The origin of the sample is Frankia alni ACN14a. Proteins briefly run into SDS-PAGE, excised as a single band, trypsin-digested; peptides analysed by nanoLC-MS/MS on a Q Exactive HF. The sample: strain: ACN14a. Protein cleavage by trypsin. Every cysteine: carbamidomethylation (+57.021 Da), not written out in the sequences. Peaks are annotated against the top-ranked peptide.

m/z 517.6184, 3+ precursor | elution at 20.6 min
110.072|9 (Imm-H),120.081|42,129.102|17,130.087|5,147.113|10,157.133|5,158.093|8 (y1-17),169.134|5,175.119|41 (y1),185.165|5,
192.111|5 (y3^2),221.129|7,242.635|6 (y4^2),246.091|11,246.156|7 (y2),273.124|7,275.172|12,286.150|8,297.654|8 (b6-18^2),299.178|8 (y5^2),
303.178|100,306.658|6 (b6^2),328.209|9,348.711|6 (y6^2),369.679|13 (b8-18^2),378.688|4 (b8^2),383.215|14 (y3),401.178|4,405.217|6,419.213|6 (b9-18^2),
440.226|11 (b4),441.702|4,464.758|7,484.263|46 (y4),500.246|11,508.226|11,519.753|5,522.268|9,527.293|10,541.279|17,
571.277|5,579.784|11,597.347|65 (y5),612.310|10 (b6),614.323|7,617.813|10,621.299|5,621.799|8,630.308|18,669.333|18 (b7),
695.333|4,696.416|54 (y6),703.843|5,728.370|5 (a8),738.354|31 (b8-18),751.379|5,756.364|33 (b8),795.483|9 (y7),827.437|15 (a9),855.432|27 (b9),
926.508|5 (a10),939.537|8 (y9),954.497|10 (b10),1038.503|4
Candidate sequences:
* RAPDTAGSVVLTHAR (99%)
Mods: none; Molecular formula: C65H111N23O21; Precursor mass error: +0.6 ppm; Matched intensity: 54%; Bonds covered: 10 of 14; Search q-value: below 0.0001; Source protein: Methyltransferase type 11 domain-containing protein (FRAAL1250, Q0RRA9); Measured neutral mass: 1549.833 Da; Order not shown by the fragments: R1-D4, T5-A6